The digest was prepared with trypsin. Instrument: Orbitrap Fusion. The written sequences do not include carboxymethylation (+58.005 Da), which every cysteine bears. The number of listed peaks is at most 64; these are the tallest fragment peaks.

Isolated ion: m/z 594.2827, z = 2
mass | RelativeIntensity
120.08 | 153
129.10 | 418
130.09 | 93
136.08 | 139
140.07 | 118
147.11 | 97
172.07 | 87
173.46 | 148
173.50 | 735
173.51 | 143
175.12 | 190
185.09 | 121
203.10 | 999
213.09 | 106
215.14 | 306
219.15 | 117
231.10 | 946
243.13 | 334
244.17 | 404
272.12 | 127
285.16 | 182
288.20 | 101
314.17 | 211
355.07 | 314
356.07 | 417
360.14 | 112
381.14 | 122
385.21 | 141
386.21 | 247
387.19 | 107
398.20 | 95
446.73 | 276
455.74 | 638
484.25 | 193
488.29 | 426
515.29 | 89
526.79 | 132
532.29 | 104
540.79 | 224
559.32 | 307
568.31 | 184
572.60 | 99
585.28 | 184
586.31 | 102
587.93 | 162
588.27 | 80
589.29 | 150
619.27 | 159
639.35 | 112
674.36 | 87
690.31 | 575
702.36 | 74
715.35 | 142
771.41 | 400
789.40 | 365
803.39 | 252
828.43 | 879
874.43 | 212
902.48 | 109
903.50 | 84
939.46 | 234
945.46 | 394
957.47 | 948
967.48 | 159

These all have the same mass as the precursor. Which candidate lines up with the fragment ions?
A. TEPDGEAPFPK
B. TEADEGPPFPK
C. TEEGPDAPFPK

C, peptide TEEGPDAPFPK.

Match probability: 0.99
Peak annotations: 203.10 is a2, 957.47 is y9, 231.10 is b2, 828.43 is y8, 488.29 is y4, 129.10 is y1-H2O, 244.17 is y2, 771.41 is y7, 559.32 is y5, 386.21 is y7++, 939.46 is y9-H2O, 585.28 is prec-H2O++, 120.08 is Imm-F, 360.14 is b3, 213.09 is b2-H2O, 147.11 is y1, 130.09 is y1-NH3, 674.36 is y6